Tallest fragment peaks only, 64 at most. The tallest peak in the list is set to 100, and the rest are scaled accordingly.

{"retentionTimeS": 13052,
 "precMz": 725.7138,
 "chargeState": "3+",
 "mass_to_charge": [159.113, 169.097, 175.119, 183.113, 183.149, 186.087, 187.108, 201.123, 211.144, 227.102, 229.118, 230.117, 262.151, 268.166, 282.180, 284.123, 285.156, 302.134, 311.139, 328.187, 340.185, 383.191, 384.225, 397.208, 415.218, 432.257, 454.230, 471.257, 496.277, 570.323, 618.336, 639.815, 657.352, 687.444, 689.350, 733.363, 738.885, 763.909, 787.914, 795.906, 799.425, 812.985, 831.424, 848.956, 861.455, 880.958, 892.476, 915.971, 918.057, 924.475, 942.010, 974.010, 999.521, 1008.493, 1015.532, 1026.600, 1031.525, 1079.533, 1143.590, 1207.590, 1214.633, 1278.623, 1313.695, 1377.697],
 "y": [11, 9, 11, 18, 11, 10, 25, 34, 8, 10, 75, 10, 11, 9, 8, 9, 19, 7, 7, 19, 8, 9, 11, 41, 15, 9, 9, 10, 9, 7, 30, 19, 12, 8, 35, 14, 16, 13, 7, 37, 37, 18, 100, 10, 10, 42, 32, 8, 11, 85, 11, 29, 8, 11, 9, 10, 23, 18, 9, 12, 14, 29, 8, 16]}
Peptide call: LDVSVANVVAQAM[Oxidation]KEWATAR (0.99)
Modifications: oxidation on M13 | Monoisotopic mass: 2174.1154 Da | Error: +1.9 ppm | Share of listed intensity explained: 81% | Backbone bonds with an ion: 15 of 19 | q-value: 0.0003 | Measured neutral mass: 2174.120 Da
Fragment assignments: {"831.424": "y15(2+)", "924.475": "y17(2+)", "229.118": "b2", "880.958": "y16(2+)", "397.208": "b4-H2O", "799.425": "y15-CH4SO(2+)", "795.906": "y14(2+)", "689.350": "y12(2+)", "201.123": "a2", "892.476": "y17-CH4SO(2+)", "1278.623": "y11", "974.010": "y18(2+)", "187.108": "VS internal", "1031.525": "y19(2+)", "285.156": "VAN internal", "328.187": "b3", "639.815": "y11(2+)", "1079.533": "y9", "1377.697": "y12", "738.885": "y13(2+)", "415.218": "b4", "733.363": "y6", "1214.633": "y11-CH4SO", "763.909": "y14-CH4SO(2+)", "657.352": "y12-CH4SO(2+)", "1207.590": "y10", "384.225": "VANV internal", "175.119": "y1", "159.113": "VS-CO internal", "942.010": "y18-CH4SO(2+)", "1008.493": "y8", "848.956": "y16-CH4SO(2+)", "861.455": "y7", "230.117": "b2 13C", "186.087": "AN internal", "496.277": "b5-H2O", "1015.532": "y9-CH4SO", "284.123": "DVS-H2O internal", "169.097": "VS-H2O internal", "1143.590": "y10-CH4SO", "999.521": "y19-CH4SO(2+)", "1313.695": "y12-CH4SO", "302.134": "DVS internal"}

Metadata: The peptides come from proteins digested with trypsin. Acquisition details: instrument Q Exactive, fragmentation HCD.